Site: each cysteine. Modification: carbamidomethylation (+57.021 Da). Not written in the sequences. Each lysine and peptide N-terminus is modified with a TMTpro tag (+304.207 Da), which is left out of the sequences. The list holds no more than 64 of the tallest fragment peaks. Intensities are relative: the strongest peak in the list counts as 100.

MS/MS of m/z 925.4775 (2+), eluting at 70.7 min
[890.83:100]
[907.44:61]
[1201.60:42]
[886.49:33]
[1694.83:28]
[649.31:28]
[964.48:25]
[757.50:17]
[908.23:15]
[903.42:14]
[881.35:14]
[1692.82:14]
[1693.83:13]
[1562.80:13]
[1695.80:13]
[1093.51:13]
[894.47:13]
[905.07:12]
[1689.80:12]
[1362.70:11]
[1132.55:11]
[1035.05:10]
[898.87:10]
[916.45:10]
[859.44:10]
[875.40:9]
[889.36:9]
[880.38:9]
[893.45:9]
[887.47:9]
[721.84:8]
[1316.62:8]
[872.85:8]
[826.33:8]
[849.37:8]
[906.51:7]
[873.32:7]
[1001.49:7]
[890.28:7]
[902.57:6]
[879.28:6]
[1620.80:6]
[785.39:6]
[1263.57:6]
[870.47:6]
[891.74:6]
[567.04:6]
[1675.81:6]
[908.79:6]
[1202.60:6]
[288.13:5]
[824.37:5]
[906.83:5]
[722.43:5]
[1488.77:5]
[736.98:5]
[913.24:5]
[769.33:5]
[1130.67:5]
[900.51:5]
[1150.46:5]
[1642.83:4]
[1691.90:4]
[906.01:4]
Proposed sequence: GTADAEDEGLVAELR (prob. 99%)
Mods: only the fixed ones | Precursor error: +0.8 ppm | Explained intensity: 34% | Cleavages seen: 12 of 14 | Protein match: Acetyl-coenzyme A synthetase (acsA, A0A291QD06) | Order taken from the database: T2-A3, A12-E13
What each peak is: y11 (1201.60); y8 (886.49); b4 (649.31); b7 (964.48); y7 (757.50); b13 (1562.80); b8 (1093.51); b11 (1362.70); b9-H2O (1132.55); precursor-H2O^2 (916.45); y8 iso1 (887.47); y12 (1316.62); b6 (849.37); y9 (1001.49); b10 (1263.57); b14 (1675.81); y11 iso1 (1202.60); y2 (288.13); y14 (1488.77); y10 (1130.67); b9 (1150.46)

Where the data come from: The sample was taken from Streptomyces formicae. Experimental condition: material: whole-cell biomass; medium: SFM agar; time: 5 days growth. Cleaved with trypsin. Instrument: Orbitrap Eclipse (fragmentation by CID). MS2 resolution: low (0.5 m/z tolerance).